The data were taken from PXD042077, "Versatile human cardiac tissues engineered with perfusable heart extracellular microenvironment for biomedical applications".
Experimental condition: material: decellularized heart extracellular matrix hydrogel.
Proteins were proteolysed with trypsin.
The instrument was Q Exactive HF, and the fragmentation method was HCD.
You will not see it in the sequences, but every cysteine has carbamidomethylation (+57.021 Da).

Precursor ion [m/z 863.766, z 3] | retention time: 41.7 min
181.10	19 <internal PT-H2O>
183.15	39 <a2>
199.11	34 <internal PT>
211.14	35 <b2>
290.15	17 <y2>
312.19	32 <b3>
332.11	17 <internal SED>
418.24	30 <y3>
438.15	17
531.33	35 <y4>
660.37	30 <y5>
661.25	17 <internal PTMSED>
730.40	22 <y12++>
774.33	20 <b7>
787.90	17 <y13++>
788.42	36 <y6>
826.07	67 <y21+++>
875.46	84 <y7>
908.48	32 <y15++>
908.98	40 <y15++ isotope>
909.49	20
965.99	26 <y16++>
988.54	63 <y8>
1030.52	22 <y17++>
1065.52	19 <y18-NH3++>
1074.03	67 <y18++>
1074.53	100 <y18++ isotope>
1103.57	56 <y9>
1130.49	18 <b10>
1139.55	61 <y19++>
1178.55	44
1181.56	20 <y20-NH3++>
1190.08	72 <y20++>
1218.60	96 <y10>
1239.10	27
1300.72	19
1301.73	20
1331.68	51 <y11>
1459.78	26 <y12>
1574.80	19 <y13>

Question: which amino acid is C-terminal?
Arginine (R)

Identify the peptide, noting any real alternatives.
LPTMSEDLQDKIDDLSQEIKDR
Certainty: confident